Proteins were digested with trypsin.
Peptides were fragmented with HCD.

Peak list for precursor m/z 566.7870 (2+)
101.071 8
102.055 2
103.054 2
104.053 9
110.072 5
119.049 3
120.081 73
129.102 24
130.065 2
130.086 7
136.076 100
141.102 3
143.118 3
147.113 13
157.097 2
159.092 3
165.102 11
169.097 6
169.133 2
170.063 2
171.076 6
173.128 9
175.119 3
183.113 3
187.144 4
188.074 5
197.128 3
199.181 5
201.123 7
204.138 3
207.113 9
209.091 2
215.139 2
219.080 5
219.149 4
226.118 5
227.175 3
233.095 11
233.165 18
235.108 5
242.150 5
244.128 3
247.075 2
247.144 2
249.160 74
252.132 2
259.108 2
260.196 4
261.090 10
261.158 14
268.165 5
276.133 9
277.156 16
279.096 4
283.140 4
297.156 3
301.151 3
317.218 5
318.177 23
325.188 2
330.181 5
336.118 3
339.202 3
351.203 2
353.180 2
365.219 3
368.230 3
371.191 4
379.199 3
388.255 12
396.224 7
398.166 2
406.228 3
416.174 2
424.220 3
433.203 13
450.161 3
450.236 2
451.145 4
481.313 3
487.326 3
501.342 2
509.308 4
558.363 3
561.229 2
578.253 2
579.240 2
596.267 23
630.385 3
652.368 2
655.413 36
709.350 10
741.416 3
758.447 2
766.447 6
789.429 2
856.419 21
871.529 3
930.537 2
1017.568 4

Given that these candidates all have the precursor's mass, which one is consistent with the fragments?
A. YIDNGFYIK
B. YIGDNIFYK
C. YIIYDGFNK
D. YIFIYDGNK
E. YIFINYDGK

D fits best.

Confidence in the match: 99%
Peaks accounted for: 120.08 -> imm. F | 129.10 -> y1-18 | 130.09 -> y1-17 | 136.08 -> imm. Y | 147.11 -> y1 | 244.13 -> y2-17 | 249.16 -> a2 | 261.16 -> y2 | 277.16 -> b2 | 279.10 -> int(YD) | 301.15 -> y3-17 | 318.18 -> y3 | 336.12 -> int(YDG) | 396.22 -> a3 | 416.17 -> y4-17 | 424.22 -> b3 | 433.20 -> y4 | 450.16 -> int(YDGN) | 578.25 -> y5-18 | 579.24 -> y5-17 | 596.27 -> y5 | 709.35 -> y6 | 856.42 -> y7